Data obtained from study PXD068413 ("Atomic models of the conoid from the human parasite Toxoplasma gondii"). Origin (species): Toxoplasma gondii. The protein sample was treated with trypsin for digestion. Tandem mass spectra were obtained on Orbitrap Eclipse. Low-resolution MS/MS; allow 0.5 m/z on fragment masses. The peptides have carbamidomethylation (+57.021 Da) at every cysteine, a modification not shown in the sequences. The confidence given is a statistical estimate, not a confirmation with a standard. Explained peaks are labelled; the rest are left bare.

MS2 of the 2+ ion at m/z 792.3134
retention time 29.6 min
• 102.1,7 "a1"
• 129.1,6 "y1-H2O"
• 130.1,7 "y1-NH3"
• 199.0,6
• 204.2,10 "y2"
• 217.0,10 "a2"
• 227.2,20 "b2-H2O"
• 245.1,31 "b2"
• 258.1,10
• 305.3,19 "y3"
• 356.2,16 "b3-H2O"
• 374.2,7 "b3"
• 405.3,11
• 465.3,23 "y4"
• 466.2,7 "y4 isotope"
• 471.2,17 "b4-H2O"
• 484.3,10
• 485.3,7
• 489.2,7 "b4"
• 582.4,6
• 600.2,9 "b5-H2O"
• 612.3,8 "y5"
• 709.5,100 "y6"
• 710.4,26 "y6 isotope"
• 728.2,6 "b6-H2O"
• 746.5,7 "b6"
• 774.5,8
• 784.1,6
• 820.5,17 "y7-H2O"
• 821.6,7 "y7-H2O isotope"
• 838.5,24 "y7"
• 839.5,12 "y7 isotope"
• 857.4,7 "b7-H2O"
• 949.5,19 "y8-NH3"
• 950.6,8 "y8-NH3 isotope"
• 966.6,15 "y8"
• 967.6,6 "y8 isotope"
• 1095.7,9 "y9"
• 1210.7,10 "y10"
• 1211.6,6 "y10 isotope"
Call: EDEDEQEPFCTGK
Estimated confidence: confident, 99%
Other contenders: none in contention
Chemical formula: C64H94N16O29S; Share of listed intensity explained: 88%; From protein: Transmembrane protein (TGME49_321590, S8GK59); Residues: 15-27; Neutral mass: 1582.612 Da; Residues whose order the peaks leave open: E1-D2, G12-K13